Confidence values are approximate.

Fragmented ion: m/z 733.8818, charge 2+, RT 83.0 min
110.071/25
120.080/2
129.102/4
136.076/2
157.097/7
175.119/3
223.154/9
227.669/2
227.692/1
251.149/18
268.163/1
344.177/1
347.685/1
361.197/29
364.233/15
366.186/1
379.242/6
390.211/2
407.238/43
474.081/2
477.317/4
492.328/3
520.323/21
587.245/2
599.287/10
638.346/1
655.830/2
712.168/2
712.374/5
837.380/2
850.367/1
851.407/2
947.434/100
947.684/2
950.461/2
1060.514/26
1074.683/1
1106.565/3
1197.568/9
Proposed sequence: [Carbamyl]-ILHLPTSWDWR 0.85
Modifications: carbamylation on the N-terminus
Formula: C69H99N19O17
Explained intensity: 90%
Backbone bonds with an ion: 7 of 10
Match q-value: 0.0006
Protein match: Dipeptidyl peptidase 1 (CTSC, P53634)
Taxon: Homo sapiens
Order not shown by the fragments: T6-D9
Fragment assignments:
175.119 y1
361.197 y2
850.367 y6
947.434 y7
1060.514 y8
1197.568 y9
599.287 y9^2
655.830 y10^2
157.097 b1
407.238 b3
520.323 b4
1106.565 b9
129.102 a1
379.242 a3
492.328 a4
223.154 int. LH-CO
251.149 int. LH
364.233 int. LHL
587.245 int. PTSWD
110.071 immonium H

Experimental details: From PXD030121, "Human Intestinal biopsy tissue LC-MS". Taxonomy: Homo sapiens. Enzyme used for proteolysis: trypsin. These are HCD spectra acquired on Orbitrap Exploris 480.